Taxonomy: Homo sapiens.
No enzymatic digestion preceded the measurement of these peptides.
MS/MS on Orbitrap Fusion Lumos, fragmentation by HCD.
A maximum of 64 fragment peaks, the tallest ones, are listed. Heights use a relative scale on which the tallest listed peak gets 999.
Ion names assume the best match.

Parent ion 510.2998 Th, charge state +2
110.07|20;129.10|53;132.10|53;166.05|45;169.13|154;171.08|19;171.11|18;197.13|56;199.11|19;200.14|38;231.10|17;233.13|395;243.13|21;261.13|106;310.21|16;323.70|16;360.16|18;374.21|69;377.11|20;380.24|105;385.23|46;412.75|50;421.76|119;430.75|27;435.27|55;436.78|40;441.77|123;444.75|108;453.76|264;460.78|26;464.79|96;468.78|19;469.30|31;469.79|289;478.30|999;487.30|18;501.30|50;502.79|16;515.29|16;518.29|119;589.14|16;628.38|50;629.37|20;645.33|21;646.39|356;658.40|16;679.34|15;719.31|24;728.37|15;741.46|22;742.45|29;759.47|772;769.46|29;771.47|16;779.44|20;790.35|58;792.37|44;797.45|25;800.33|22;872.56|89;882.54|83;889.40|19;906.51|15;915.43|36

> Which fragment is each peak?
m/z 132.10: y1+
m/z 197.13: b2-CH4SO+
m/z 231.10: TE internal
m/z 233.13: a2+
m/z 243.13: y2-H2O+
m/z 261.13: b2+
m/z 310.21: b3-CH4SO+
m/z 323.70: y5++
m/z 374.21: b3+
m/z 380.24: y6++
m/z 436.78: y7++
m/z 444.75: b7++
m/z 478.30: prec-CH4SO++
m/z 501.30: prec-H2O++
m/z 515.29: KRTE internal
m/z 518.29: y4+
m/z 628.38: y5-H2O+
m/z 646.39: y5+
m/z 742.45: y6-NH3+
m/z 759.47: y6+
m/z 872.56: y7+

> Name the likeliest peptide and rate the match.
M[+15.9949]ILKRTEL [secure]